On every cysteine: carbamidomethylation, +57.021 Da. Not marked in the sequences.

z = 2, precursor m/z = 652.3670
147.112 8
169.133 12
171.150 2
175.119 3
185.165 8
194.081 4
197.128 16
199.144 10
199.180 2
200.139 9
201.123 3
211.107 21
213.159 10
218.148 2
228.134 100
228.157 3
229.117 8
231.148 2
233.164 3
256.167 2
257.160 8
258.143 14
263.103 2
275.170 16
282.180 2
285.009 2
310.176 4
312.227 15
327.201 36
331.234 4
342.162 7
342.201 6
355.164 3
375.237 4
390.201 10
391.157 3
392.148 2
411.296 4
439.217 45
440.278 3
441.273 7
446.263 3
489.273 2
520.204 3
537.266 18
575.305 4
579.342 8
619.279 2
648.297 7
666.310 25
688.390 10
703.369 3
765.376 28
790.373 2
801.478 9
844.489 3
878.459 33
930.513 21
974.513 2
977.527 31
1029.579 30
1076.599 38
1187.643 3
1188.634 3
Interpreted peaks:
mz,ion
147.112,y1
171.150,internal-VV-CO
185.165,internal-VL-CO
199.144,internal-VV
200.139,a2
201.123,internal-VE-CO
211.107,b2-NH3
213.159,internal-VL
228.134,b2
229.117,internal-VE
257.160,y2-H2O
258.143,y2-NH3
263.103,internal-FD
275.170,y2
310.176,b3-NH3
312.227,internal-VVL
327.201,b3
342.201,internal-LVE
390.201,y3
411.296,internal-VVLV
441.273,internal-VLVE
489.273,y8^2+
520.204,internal-EFDQ
537.266,y4
648.297,y5-H2O
666.310,y5
765.376,y6
878.459,y7
977.527,y8
1076.599,y9
1187.643,y10-NH3
Putative IDs:
1) VQVVLVEFDQK, probability 99%
Modified residues: none
Monoisotopic mass: 1302.7184 Da
Precursor mass error: +0.8 ppm
Share of listed intensity explained: 68%
Bond coverage: 9 of 10
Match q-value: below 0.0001
Species: Bdellovibrio bacteriovorus
Observed mass: 1302.719 Da
Another precursor seems to contribute: FKVELIEDLAK [z=2] - y2 218.148, y3 331.234, b3 375.237, y4 446.263, y5 575.305, y6 688.390, y8 930.513, b8 974.513, y9 1029.579

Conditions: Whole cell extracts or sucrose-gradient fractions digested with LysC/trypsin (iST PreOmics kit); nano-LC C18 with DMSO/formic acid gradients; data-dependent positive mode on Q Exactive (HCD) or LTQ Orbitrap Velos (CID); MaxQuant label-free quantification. The sample: organism: Bdellovibrio bacteriovorus; material: cells; extract: whole cell extract; method: Q Exactive, HCD, 120 min gradient. Digestion enzyme: trypsin. Method used for fragmentation: HCD.